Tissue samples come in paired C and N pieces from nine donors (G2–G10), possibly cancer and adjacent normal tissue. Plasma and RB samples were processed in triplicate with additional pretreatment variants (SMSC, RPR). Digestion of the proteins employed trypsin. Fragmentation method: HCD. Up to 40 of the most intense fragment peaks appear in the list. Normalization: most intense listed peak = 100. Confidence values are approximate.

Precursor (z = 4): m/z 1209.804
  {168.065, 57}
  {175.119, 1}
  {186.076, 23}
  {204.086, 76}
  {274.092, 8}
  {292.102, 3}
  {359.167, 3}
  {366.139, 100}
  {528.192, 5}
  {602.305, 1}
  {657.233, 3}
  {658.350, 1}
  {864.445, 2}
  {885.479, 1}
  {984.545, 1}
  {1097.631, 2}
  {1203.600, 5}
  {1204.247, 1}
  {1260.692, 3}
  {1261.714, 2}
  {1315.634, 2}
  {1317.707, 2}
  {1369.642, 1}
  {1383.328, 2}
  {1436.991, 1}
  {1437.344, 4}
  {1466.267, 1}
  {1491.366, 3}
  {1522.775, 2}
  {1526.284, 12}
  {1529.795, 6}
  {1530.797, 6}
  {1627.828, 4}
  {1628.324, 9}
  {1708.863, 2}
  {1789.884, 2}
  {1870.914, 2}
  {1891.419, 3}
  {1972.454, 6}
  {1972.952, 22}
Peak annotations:
mz,ion
175.119,y1 +R
359.167,b3 +RSD
658.350,b6 +SVI
885.479,b8 +LN
984.545,b9 +V
1097.631,b10 +L
1260.692,b11 +Y
1317.707,b12 +G
1529.795,b14 +PD
168.065,HexNAc-2H2O
186.076,HexNAc-H2O
204.086,HexNAc
366.139,HexHexNAc
528.192,Hex2HexNAc
1526.284,Y1²⁺
1627.828,Y2²⁺
1708.863,Y3²⁺
1789.884,Y4²⁺
1870.914,Y5²⁺
1530.797,b14 M+1
1628.324,Y2²⁺ M+1
Shortlist:
- RSDSVILNVLYGPDAPTISPLNTSYR, glycosylated (about 1988 Da of glycan, composition uncertain) (confidence 90%)
Measured neutral mass: 4835.187 Da